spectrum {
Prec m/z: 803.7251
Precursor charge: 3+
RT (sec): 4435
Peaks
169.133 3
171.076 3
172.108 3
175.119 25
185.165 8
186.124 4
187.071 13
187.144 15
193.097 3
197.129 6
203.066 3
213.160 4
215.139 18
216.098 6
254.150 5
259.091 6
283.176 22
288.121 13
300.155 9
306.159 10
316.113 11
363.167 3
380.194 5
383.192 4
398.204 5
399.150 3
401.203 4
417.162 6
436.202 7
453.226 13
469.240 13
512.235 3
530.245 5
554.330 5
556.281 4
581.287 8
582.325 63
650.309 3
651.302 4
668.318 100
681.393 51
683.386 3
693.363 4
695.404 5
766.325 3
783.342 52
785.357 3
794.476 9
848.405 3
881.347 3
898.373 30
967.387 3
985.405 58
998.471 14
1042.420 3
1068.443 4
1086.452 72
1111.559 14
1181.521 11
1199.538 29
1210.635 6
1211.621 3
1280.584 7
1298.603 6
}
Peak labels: [(175.119, "y1"), (185.165, "internal LV-CO"), (186.124, "internal GK"), (187.071, "internal GE"), (187.144, "a2"), (197.129, "b2-H2O"), (203.066, "internal SD"), (213.160, "internal LV"), (215.139, "b2"), (216.098, "internal SQ"), (254.150, "b3-H2O"), (259.091, "internal EE"), (283.176, "internal PGK"), (288.121, "internal TGE"), (300.155, "internal DAL"), (306.159, "y2"), (316.113, "internal GEE"), (363.167, "internal SQF"), (383.192, "b4-H2O"), (398.204, "internal PGKD"), (401.203, "b4"), (417.162, "internal TGEE"), (436.202, "y3-NH3"), (453.226, "y3"), (469.240, "internal PGKDA"), (512.235, "b5-H2O"), (530.245, "b5"), (556.281, "b11++"), (581.287, "y4"), (582.325, "internal PGKDAL"), (650.309, "y5-H2O"), (668.318, "y5"), (766.325, "y6-NH3"), (783.342, "y6"), (881.347, "y7-NH3"), (898.373, "y7"), (967.387, "y8-H2O"), (985.405, "y8"), (998.471, "b10"), (1068.443, "y9-H2O"), (1086.452, "y9"), (1111.559, "b11"), (1181.521, "y10-H2O"), (1199.538, "y10"), (1210.635, "b12"), (1280.584, "y11-H2O"), (1298.603, "y11")]
Shortlist:
1) LTGEEPGKDALVLTSDDSQFMR (prob. 99%)
PTMs: none
Elemental formula: C102H165N27O38S
Theoretical neutral mass: 2408.1530 Da
Precursor error: +0.2 ppm

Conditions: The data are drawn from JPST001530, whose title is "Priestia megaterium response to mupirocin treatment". Species: Priestia megaterium NBRC 15308 = ATCC 14581. Sample details: strain: NBRC 15308 (ATCC 14581). The peptides come from proteins digested with trypsin. These spectra were measured on Q Exactive.